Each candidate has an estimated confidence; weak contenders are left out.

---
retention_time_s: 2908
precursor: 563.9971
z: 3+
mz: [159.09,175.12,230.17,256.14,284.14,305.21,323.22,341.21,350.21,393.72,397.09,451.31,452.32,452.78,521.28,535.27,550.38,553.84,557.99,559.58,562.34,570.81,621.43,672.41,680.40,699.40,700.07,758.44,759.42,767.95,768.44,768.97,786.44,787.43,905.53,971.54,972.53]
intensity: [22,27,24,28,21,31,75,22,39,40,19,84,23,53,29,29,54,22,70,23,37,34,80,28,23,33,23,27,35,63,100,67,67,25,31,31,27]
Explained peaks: W immonium (159.09), internal-PW-28 (256.14), internal-PW (284.14), tag ion (305.21), b4-18(2+) (341.21), b4(2+) (350.21), b5(2+) (393.72), y1 (451.31), y5(2+) (452.78), y2 (550.38), p-18(3+) (557.99), b3 (562.34), b8(2+) (570.81), y3 (621.43), b4 (699.40), a5 (758.44), b5-18 (768.44), b5 (786.44)
ID: [TMTpro]-GLSHSPWAVK[TMTpro], high
Modified residues: a TMTpro tag on the N-terminus and a TMTpro tag on K10
Intensity explained: 57%
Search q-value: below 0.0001
Precursor neutral mass: 1688.969 Da
Order taken from the database: G1-S3, P6-W7

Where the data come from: Species listed for the study: Homo sapiens and Bos taurus. Experimental condition: strain: Expi293; material: cell line tryptic peptides; treatment: Tris quench. Peptides were generated by digestion with trypsin. The instrument was Orbitrap Ascend, and the fragmentation method was HCD.